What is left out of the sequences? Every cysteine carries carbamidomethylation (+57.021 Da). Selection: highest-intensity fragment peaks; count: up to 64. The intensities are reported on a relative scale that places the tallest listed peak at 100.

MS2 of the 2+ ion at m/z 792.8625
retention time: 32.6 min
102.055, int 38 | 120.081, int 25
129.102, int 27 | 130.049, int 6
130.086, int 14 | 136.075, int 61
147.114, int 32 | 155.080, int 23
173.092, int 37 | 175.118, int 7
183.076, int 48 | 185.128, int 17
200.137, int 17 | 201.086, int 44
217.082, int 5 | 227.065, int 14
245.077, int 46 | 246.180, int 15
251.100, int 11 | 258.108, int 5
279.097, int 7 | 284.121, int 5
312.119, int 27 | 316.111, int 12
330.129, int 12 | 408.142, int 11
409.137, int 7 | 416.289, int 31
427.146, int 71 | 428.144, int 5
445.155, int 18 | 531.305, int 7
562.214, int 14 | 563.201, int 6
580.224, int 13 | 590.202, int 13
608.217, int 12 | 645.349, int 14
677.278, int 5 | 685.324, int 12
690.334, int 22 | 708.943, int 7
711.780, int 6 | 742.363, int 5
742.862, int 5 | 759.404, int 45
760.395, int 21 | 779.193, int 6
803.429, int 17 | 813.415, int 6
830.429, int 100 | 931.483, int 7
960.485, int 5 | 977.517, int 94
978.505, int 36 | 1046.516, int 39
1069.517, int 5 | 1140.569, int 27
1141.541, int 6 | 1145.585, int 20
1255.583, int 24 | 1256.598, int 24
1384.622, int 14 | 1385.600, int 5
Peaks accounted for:
147.114: y1 +K
246.180: y2 +V
416.289: y4 +GL
531.305: y5 +D
645.349: y6 +N
759.404: y7 +N
830.429: y8 +A
977.517: y9 +F
1140.569: y10 +Y
1255.583: y11 +D
1384.622: y12 +E
201.086: b2 +EA
330.129: b3 +E
445.155: b4 +D
608.217: b5 +Y
129.102: y1-18
130.086: y1-17
742.363: y7-17
813.415: y8-17
960.485: y9-17
183.076: b2-18
312.119: b3-18
427.146: b4-18
590.202: b5-18
102.055: a1
173.092: a2
580.224: a5
217.082: internal ED-28
227.065: internal ED-18
245.077: internal ED
251.100: internal DY-28
279.097: internal DY
316.111: internal AED
120.081: F immonium
136.075: Y immonium
Likeliest peptide: EAEDYFANNDGLVK
Match confidence: 0.99
Competing matches: -
Mods: none; Precursor mass error: +0.1 ppm; Intensity explained: 73%; Source protein: Aminoglycoside 6-adenylyltransferase (aadK, P17585); Neutral mass: 1583.710 Da; Residues whose order the peaks leave open: E1-A2, G11-L12

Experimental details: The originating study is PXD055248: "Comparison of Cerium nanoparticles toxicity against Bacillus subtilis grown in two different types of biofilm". Species of origin: Bacillus subtilis. Sample details: strain: NCIB3610. Enzyme used for proteolysis: trypsin. The instrument in this experiment was Q Exactive.